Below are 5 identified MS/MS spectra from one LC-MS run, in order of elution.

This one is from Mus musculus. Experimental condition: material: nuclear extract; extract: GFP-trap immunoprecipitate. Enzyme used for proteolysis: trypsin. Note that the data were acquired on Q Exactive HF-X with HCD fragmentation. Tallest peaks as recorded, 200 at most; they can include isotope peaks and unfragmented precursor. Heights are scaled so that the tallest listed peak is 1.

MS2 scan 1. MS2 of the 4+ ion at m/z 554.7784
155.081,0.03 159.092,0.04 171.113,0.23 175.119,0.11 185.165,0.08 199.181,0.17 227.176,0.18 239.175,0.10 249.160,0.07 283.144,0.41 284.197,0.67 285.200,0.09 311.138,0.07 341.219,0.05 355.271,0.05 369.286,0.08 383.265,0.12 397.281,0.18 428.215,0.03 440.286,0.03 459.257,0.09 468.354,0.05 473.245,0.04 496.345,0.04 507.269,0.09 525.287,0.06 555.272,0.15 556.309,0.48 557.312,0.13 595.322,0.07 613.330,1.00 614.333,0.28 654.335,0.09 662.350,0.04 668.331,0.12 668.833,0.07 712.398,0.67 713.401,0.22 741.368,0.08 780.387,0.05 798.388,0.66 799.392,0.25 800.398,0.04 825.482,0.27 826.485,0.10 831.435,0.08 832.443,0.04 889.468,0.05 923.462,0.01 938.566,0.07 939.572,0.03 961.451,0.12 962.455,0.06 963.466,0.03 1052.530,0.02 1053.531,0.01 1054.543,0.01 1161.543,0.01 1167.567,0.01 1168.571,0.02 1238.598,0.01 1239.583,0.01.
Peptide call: FELLNYTPADYGGLHHAAAR [90%]
PTMs: none
Chemical formula: C101H146N28O29
Matched intensity: 9%
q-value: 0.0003
Measured neutral mass: 2215.084 Da
Fragment assignments: y1 at 175.119, y5 at 525.287, y6 at 662.350, y9 at 889.468, y10 at 1052.530, y11 at 1167.567, y12 at 1238.598, y13++ at 668.331, b6 at 780.387, b8-NH3 at 961.451, y13++ iso1 at 668.833, b8-NH3 iso1 at 962.455, b8-NH3 iso2 at 963.466, y10 iso1 at 1053.531, y10 iso2 at 1054.543, y11 iso1 at 1168.571
Likely interfering peptide: GILLVGPPGTGK/2 at m/z 554.84, with b2 at 171.113, b3 at 284.197, b4 at 397.281, y5 at 459.257, b5 at 496.345, y6 at 556.309, y7 at 613.330, y8 at 712.398, y9 at 825.482, y10 at 938.566

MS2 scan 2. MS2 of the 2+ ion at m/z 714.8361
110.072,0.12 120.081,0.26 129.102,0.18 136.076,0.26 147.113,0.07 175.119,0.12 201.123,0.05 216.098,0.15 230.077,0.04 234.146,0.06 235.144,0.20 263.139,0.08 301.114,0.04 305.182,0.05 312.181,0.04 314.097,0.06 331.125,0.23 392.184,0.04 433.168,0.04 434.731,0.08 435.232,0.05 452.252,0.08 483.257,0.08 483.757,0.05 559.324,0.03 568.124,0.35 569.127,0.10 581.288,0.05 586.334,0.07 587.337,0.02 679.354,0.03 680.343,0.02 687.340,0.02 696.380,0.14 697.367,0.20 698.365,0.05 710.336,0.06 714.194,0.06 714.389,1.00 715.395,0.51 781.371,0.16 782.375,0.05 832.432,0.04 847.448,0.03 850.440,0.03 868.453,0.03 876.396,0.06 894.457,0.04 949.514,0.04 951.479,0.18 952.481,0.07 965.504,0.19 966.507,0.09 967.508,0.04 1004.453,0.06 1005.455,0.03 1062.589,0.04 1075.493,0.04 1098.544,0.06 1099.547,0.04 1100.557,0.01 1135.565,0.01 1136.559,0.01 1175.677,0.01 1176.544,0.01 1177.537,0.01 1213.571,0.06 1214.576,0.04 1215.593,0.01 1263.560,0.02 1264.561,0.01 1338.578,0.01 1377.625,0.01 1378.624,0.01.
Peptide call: TNDFGLAEEFASK [99%]
PTMs: none
Chemical formula: C63H93N15O23
Matched intensity: 29%
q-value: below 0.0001
Measured neutral mass: 1427.658 Da
Fragment assignments: y1 at 147.113, y2 at 234.146, y3 at 305.182, y4 at 452.252, y5 at 581.288, y6 at 710.336, y7 at 781.371, y8 at 894.457, y9 at 951.479, y10 at 1098.544, y11 at 1213.571, b2 at 216.098, b3 at 331.125, y1-H2O at 129.102, b3-NH3 at 314.097, Imm-F at 120.081, y7 iso1 at 782.375, y9 iso1 at 952.481, y10 iso1 at 1099.547, y10 iso2 at 1100.557, y11 iso1 at 1214.576
Likely interfering peptide: YVELFLNSTAGASGGAYEHR/3 at m/z 714.68, with y1 at 175.119, b2 at 263.139, y2 at 312.181, b3 at 392.184, y8 at 876.396, y10 at 1004.453, y11 at 1075.493, y12 at 1176.544

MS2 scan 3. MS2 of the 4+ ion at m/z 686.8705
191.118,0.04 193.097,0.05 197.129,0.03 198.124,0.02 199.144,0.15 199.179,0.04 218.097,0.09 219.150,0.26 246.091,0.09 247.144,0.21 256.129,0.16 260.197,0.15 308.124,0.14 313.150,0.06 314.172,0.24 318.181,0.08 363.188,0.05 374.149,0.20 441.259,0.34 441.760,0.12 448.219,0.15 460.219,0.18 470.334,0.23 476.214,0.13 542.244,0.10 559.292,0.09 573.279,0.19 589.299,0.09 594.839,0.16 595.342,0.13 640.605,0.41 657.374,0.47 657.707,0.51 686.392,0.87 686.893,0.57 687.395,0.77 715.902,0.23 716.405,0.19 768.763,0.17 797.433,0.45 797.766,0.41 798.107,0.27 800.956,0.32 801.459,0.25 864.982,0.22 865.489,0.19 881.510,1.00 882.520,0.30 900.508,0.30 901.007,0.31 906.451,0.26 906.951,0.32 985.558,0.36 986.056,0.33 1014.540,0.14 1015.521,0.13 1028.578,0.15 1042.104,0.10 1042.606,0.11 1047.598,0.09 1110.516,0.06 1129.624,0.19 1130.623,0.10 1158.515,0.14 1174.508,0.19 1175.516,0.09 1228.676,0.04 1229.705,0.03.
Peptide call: GEPASGYLGLAQGLLEGAGRPPAPRPGR [90%]
PTMs: none
Chemical formula: C120H194N38O36
Matched intensity: 39%
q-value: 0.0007
Measured neutral mass: 2743.453 Da
Fragment assignments: y12++ at 594.839, y14++ at 715.902, y16++ at 800.956, y17++ at 864.982, y18++ at 900.508, y20++ at 985.558, y20+++ at 657.374, y21++ at 1042.104, y24+++ at 797.433, a3 at 256.129, internal SGY at 308.124, internal PASG at 313.150, internal PASGY at 476.214, internal PASGYL at 589.299, y12++ iso1 at 595.342, y20+++ iso1 at 657.707, y14++ iso1 at 716.405, y24+++ iso1 at 797.766, y24+++ iso2 at 798.107, y16++ iso1 at 801.459, y17++ iso1 at 865.489, y18++ iso1 at 901.007, y20++ iso1 at 986.056, y21++ iso1 at 1042.606

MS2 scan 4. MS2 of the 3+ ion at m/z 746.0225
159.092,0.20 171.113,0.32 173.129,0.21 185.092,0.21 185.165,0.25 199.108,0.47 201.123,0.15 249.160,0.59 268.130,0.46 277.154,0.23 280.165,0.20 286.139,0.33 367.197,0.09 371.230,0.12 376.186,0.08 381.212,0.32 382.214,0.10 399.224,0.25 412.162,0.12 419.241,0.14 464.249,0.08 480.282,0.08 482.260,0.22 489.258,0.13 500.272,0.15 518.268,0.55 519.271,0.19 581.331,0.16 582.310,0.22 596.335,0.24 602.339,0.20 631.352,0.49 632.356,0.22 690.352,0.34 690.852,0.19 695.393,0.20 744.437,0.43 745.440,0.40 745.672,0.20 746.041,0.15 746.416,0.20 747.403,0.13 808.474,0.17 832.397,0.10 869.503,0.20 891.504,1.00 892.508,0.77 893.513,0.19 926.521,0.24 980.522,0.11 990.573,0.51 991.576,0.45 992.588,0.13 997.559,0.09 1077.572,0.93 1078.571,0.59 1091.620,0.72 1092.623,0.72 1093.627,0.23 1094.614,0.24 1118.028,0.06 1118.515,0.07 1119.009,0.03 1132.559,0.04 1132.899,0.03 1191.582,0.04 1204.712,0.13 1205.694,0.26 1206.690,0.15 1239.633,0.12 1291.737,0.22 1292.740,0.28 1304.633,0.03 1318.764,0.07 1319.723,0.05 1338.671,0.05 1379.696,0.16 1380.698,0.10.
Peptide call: EGNGGNAWDSGPPAGPGILAWGR [90%]
PTMs: none
Chemical formula: C98H142N30O31
Matched intensity: 8%
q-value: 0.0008
Measured neutral mass: 2235.046 Da
Fragment assignments: y4 at 489.258, y5 at 602.339, y8 at 869.503, y9 at 926.521, y10 at 997.559, y11 at 1094.614, y12++ at 596.335, Imm-W at 159.092

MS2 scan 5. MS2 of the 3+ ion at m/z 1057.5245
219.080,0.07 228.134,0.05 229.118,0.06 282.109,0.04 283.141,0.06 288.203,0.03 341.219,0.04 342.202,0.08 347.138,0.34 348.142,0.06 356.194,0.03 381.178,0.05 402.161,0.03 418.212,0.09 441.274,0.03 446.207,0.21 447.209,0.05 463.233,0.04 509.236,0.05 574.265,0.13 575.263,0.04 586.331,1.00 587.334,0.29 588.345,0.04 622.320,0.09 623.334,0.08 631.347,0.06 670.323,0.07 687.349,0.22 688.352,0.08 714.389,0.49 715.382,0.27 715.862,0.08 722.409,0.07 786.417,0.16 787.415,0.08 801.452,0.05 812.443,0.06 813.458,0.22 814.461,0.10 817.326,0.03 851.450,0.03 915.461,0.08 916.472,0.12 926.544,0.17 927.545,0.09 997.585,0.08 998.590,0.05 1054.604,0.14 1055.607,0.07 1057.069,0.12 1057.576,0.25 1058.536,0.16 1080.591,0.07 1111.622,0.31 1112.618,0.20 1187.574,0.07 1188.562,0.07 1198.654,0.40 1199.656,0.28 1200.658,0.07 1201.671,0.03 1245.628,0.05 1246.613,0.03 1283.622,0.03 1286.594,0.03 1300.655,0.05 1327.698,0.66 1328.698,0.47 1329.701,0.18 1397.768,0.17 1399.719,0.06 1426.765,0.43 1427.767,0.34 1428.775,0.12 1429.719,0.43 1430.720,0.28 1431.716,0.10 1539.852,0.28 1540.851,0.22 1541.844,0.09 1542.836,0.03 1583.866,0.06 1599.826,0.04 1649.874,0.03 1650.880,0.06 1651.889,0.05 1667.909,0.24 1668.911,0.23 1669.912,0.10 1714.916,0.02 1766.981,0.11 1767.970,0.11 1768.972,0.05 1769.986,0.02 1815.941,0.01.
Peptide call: EVLVEEITSQEDAQGLPSSELDAVENQLK [90%]
PTMs: none
Chemical formula: C134H220N34O54
Matched intensity: 10%
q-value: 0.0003
Measured neutral mass: 3169.552 Da
Fragment assignments: y5 at 631.347, y7 at 801.452, y8 at 916.472, y11 at 1245.628, y13 at 1429.719, y15 at 1599.826, b2 at 229.118, b3 at 342.202, b4 at 441.274, b7 at 812.443, y13 iso1 at 1430.720, y13 iso2 at 1431.716